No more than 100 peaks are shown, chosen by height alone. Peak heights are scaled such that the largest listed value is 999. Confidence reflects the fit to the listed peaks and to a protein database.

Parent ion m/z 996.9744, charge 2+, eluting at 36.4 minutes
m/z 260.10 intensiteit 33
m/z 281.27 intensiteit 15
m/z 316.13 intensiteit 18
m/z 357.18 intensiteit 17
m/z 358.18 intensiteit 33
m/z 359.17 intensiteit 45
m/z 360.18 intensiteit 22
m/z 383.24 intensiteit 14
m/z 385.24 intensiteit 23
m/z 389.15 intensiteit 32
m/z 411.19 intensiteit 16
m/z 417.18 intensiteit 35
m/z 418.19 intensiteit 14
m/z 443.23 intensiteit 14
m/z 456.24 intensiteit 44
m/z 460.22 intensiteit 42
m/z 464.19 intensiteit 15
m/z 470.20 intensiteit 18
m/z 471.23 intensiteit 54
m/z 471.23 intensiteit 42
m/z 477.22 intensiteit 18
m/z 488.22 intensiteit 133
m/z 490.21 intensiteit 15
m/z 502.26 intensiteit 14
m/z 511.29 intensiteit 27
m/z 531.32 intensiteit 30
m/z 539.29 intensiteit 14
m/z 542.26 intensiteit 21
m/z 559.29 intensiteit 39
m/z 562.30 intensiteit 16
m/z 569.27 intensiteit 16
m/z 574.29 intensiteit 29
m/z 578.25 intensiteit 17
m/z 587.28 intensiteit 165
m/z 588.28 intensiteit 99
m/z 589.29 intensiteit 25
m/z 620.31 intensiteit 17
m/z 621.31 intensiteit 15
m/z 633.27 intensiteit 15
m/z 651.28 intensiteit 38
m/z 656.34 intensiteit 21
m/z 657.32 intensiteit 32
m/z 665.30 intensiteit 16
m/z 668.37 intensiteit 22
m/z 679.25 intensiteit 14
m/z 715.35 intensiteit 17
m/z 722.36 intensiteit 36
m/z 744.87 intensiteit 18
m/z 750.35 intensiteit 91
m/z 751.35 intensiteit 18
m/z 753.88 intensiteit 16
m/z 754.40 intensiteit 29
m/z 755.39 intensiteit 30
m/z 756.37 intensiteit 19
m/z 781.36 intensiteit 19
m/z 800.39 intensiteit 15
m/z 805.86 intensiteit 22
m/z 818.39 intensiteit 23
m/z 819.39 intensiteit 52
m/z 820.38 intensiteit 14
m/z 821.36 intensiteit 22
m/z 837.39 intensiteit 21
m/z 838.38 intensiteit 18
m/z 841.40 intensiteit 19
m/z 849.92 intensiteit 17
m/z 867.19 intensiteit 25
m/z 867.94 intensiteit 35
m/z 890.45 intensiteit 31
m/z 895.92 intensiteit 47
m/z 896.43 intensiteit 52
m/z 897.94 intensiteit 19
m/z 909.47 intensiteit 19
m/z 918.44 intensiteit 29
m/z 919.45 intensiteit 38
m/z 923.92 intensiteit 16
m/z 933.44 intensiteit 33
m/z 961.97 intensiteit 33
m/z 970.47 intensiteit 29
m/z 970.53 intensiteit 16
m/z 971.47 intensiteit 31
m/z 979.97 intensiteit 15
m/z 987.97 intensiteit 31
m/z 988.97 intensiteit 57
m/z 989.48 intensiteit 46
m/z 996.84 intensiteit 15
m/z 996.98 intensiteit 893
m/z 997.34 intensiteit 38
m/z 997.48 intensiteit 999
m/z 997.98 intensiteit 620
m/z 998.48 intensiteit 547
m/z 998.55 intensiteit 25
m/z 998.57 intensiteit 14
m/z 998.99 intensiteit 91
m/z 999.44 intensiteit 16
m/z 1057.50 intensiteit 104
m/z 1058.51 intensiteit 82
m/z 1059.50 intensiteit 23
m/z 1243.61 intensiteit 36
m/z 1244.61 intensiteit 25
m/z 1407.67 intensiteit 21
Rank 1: AMGVEVYSVSTDSHFVHK
How sure: very strong
Mods: none
Formula: C88H133N23O28S
Mass error: -3.4 ppm
Intensity explained: 72%
Cleavages seen: 12 of 17
Source protein: Alkyl hydroperoxide reductase C (ahpC, A0A076IYD0)
Protein positions: 64-81
Measured neutral mass: 1991.934 Da
Assigned peaks: [(997.48, "prec^2 13C"), (996.98, "prec^2"), (997.98, "prec^2 13C2"), (998.48, "prec^2 13C3"), (587.28, "b6"), (488.22, "b5"), (1057.50, "y9"), (588.28, "b6 13C"), (750.35, "b7"), (1058.51, "y9 13C"), (895.92, "y16^2"), (359.17, "b4"), (460.22, "a5"), (471.23, "int(SHFV)"), (559.29, "a6"), (1243.61, "y11"), (417.18, "int(MGVE)"), (260.10, "b3"), (971.47, "y8 13C"), (987.97, "prec-H2O^2"), (970.47, "y8"), (754.40, "y6"), (918.44, "b9-H2O"), (1244.61, "y11 13C"), (805.86, "b15^2"), (837.39, "b8"), (470.20, "b5-H2O"), (751.35, "b7 13C"), (744.87, "y13-NH3^2"), (569.27, "b6-H2O"), (923.92, "b17^2"), (383.24, "y3")]

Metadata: The sample was taken from Phocaeicola dorei CL02T00C15. The study asks how Bacteroides species change Clostridioides difficile toxin expression in mixed biofilms. Proteomics compares Phocaeicola (Bacteroides) dorei biofilms grown alone with biofilms co-cultured with C. difficile, three biological replicates each. Experimental condition: strain: CL02T00C15; medium: SAB+ broth. The protease here was trypsin. Recorded on timsTOF Pro.